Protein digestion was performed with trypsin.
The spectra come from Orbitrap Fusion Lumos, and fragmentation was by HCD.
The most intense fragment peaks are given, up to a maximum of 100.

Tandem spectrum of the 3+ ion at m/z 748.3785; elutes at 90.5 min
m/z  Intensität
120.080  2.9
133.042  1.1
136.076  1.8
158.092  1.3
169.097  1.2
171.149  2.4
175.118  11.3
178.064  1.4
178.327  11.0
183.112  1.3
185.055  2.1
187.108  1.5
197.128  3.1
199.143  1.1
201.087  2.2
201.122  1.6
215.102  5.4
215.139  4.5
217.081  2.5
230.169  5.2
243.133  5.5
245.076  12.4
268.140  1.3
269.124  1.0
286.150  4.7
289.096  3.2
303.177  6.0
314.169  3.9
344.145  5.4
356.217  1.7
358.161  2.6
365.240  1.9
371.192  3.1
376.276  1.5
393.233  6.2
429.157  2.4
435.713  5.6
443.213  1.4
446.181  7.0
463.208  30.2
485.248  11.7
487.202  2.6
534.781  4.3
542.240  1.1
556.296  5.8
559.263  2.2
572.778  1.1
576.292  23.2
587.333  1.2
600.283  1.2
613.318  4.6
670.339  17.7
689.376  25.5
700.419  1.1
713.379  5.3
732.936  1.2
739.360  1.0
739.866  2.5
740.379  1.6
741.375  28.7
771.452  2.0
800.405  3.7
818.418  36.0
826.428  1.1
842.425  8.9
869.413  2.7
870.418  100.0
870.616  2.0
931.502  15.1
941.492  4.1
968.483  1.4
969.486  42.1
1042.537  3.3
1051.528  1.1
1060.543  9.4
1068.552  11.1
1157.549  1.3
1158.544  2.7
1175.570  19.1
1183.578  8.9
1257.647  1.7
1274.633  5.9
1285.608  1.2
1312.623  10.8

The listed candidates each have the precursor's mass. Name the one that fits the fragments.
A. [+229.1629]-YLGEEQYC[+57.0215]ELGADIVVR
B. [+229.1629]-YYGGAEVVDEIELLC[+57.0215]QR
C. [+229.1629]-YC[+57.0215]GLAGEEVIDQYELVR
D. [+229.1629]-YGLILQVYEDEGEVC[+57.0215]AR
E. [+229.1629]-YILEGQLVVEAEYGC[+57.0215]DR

B ([+229.1629]-YYGGAEVVDEIELLC[+57.0215]QR). Match counts for b and y ions: 3 for A, 20 for B, 2 for C, 2 for D and 3 for E.

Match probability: 99%
Peak identities: 133.042: imm C(cam), 136.076: imm Y, 158.092: y1-17, 171.149: int VV-28, 175.118: y1, 187.108: int VD-28, 199.143: int VV, 201.087: int AE, 215.102: int VD, 215.139: int EI-28, 217.081: int DE-28, 230.169: cleaved tag, 243.133: int EI, 245.076: int DE, 286.150: y2-17, 289.096: int C[+57.0215]Q, 303.177: y2, 314.169: int VVD, 344.145: int VDE, 356.217: int IEL, 358.161: int DEI, 365.240: a1, 393.233: b1, 443.213: int EVVD, 446.181: y3-17, 463.208: y3, 487.202: int DEIE, 556.296: b2, 559.263: y4-17, 576.292: y4, 613.318: b3, 670.339: b4, 689.376: y5, 713.379: a5, 741.375: b5, 800.405: y6-18, 818.418: y6, 842.425: a6, 870.418: b6, 931.502: y7, 941.492: a7, 969.486: b7, 1042.537: y8-18, 1060.543: y8, 1068.552: b8, 1158.544: y9-17, 1175.570: y9, 1183.578: b9, 1274.633: y10, 1312.623: b10